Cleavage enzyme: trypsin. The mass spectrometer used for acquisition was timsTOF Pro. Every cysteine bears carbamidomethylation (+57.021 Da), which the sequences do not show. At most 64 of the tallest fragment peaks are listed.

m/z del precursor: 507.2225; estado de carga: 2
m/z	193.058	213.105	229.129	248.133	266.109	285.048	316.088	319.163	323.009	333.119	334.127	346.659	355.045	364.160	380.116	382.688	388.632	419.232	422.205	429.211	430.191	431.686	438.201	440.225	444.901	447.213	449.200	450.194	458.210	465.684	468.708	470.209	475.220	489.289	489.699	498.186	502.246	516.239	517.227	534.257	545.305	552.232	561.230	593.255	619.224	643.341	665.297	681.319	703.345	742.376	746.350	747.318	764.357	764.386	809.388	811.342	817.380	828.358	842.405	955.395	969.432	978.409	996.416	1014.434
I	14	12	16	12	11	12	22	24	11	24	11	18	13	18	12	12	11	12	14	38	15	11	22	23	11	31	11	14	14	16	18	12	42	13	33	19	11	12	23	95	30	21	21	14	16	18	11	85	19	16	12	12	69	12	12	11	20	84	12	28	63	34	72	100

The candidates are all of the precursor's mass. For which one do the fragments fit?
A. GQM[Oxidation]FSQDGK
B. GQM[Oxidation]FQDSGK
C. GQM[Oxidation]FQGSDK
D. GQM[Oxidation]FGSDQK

Candidate A. Matched b and y ions: 6 for A, 4 for B, 4 for C and 4 for D.

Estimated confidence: 99%
Assigned peaks: 319.163: y(3), 447.213: y(4), 534.257: y(5), 681.319: y(6), 828.358: y(7), 333.119: b(3), 429.211: y(4)-H2O, 430.191: y(4)-NH3, 516.239: y(5)-H2O, 517.227: y(5)-NH3, 764.357: y(7)-CH4SO, 811.342: y(7)-NH3, 475.220: precursor-CH4SO^2